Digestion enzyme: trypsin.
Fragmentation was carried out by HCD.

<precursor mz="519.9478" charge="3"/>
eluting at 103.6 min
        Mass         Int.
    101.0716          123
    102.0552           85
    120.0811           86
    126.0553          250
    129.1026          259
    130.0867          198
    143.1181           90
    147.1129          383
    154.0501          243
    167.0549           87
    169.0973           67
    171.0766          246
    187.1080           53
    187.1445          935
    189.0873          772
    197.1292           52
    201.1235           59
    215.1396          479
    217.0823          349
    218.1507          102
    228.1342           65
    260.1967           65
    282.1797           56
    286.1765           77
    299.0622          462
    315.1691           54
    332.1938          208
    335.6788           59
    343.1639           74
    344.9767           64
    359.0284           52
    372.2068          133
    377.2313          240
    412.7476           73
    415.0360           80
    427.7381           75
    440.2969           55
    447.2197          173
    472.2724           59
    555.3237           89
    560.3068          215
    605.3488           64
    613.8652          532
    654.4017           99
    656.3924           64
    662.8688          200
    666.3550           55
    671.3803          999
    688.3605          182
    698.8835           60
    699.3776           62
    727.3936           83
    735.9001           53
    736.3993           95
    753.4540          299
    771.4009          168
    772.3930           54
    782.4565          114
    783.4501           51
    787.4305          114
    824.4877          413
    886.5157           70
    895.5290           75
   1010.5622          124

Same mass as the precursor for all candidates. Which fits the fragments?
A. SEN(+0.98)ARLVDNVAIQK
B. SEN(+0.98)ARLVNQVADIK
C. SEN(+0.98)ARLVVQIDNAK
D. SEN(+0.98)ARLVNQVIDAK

Option C. Compare the matched b and y ions: 8 for A, 9 for B, 12 for C and 9 for D.

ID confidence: 99%
Labelled peaks: immonium Q at 101.0716; immonium E at 102.0552; y1-H2O+ at 129.1026; y1-NH3+ at 130.0867; y1+ at 147.1129; a2+ at 189.0873; y2-NH3+ at 201.1235; b2+ at 217.0823; y2+ at 218.1507; internal VQ at 228.1342; y3-NH3+ at 315.1691; y3+ at 332.1938; y6-H2O++ at 335.6788; internal IDN at 343.1639; internal ARLV at 440.2969; y4+ at 447.2197; y5+ at 560.3068; y11-NH3++ at 605.3488; y11++ at 613.8652; y12-NH3++ at 662.8688; y12++ at 671.3803; y6+ at 688.3605; y13-NH3++ at 727.3936; y13++ at 735.9001; b7+ at 771.4009; y7+ at 787.4305